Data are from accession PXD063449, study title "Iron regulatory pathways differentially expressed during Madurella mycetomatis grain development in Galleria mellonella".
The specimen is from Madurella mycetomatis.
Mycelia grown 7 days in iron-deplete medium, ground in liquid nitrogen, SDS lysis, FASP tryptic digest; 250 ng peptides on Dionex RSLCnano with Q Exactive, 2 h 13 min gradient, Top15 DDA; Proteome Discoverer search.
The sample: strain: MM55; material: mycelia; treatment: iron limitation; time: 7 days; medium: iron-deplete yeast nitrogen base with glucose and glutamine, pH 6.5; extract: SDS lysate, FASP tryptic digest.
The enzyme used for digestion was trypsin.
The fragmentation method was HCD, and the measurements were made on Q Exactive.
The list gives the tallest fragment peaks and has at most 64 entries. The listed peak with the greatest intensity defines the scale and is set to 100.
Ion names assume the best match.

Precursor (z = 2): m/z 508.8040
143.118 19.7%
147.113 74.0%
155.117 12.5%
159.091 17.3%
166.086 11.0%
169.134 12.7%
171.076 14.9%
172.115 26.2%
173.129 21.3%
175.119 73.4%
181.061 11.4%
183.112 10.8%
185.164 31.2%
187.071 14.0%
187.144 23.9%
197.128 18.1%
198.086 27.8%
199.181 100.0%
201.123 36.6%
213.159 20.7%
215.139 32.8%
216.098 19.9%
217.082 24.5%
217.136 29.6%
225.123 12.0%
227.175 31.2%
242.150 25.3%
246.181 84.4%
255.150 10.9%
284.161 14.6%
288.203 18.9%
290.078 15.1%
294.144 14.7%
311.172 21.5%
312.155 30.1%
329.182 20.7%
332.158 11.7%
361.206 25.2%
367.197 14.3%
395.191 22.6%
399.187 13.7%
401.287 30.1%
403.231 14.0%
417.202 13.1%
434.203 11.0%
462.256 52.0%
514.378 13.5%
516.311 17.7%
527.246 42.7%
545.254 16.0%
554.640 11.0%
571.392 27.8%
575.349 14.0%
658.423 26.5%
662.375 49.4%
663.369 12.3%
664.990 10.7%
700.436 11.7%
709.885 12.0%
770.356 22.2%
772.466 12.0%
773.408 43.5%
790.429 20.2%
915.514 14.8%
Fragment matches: 147.113 y1+ | 199.181 a2+ | 227.175 b2+ | 246.181 y2+ | 311.172 internal LQS-H2O | 329.182 internal LQS | 361.206 y3+ | 462.256 y4+ | 662.375 y6+ | 773.408 y7-NH3+ | 790.429 y7+
First choice: ILQSITDVK (prob. 0.99)
Formula: C45H81N11O15; Mass error: +2.1 ppm; Protein's organism: Madurella mycetomatis